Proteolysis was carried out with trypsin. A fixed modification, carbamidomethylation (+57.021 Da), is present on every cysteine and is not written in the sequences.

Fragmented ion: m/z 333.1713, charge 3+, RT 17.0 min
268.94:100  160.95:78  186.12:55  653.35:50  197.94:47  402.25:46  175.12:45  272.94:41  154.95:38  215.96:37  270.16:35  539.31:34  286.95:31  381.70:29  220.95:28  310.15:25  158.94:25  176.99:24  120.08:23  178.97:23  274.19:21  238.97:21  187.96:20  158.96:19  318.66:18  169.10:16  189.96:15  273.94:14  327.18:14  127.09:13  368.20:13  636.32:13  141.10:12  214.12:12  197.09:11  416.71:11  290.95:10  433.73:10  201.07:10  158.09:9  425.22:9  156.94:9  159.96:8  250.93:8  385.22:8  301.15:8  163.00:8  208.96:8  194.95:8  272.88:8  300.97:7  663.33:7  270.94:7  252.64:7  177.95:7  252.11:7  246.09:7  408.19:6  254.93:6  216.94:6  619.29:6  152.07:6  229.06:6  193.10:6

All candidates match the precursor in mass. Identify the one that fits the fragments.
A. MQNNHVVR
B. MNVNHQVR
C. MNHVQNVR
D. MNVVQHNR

Answer: B, MNVNHQVR. Number of matched b and y ions: 3 for A, 9 for B, 4 for C and 5 for D.

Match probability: 0.99
Assignments:
y1-NH3	158.09
y1	175.12
b2-NH3	229.06
b2	246.09
y4^2	270.16
y2	274.19
y5-NH3^2	318.66
y5^2	327.18
y6-NH3^2	368.20
y3-NH3	385.22
y3	402.25
y7-NH3^2	425.22
y7^2	433.73
y4	539.31
y5-NH3	636.32
y5	653.35